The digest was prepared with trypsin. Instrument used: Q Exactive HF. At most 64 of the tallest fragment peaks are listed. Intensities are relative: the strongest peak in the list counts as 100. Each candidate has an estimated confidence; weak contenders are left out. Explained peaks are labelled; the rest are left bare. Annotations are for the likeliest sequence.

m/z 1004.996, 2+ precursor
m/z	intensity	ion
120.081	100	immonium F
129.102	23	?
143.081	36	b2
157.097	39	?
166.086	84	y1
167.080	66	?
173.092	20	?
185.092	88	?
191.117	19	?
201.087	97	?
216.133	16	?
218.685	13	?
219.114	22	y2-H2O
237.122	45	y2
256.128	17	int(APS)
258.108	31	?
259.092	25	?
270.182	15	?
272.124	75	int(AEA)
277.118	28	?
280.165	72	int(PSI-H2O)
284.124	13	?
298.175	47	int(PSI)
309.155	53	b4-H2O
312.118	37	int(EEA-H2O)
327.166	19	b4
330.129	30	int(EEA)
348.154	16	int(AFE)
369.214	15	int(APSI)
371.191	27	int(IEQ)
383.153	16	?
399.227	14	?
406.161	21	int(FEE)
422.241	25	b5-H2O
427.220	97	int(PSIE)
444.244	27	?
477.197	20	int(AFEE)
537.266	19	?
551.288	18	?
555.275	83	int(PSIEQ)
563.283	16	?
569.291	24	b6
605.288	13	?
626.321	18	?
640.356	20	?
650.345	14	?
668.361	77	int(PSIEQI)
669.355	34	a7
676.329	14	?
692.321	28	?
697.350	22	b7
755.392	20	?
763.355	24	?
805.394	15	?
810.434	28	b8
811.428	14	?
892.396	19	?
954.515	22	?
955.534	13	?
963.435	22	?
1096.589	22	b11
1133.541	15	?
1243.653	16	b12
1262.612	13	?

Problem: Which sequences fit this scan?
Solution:
1) AAPSIEQISKAFEEAEAAF - confident